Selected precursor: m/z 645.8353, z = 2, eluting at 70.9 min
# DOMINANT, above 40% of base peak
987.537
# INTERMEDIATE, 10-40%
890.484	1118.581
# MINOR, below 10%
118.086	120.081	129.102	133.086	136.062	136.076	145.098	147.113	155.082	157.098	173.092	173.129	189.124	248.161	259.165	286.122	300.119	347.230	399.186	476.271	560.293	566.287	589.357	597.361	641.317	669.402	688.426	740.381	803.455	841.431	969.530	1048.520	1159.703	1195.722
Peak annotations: 129.102 (y1-H2O), 145.098 (a2), 147.113 (y1), 155.082 (b2-H2O), 173.092 (b2), 248.161 (y2), 286.122 (b3-H2O), 300.119 (int(PSD)), 347.230 (y3), 399.186 (int(PSDV)), 476.271 (y4), 589.357 (y5), 641.317 (int(PSDVLE)), 688.426 (y6), 803.455 (y7), 890.484 (y8), 969.530 (y9-H2O), 987.537 (y9), 1118.581 (y10)
Call: ATMPSDVLEVTK - 99%
Modified residues: none; Elemental formula: C55H95N13O20S; Calculated monoisotopic mass: 1289.6537 Da; Matched intensity: 83%; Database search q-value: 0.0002; Organism: Homo sapiens; Stretches of unproven order: A1-T2

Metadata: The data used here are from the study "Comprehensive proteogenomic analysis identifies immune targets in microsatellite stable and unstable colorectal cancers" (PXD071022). Species of origin: Homo sapiens. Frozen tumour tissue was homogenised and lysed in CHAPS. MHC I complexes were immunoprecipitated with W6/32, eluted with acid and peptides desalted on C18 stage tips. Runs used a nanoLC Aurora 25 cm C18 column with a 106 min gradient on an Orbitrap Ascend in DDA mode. Sample details: material: primary tumor tissue (colon); clinical group: colorectal adenocarcinoma; extract: HLA class I peptides (W6/32 immunoprecipitation). Data were acquired on peptides that had not been treated with a protease. MS instrument: Orbitrap Ascend.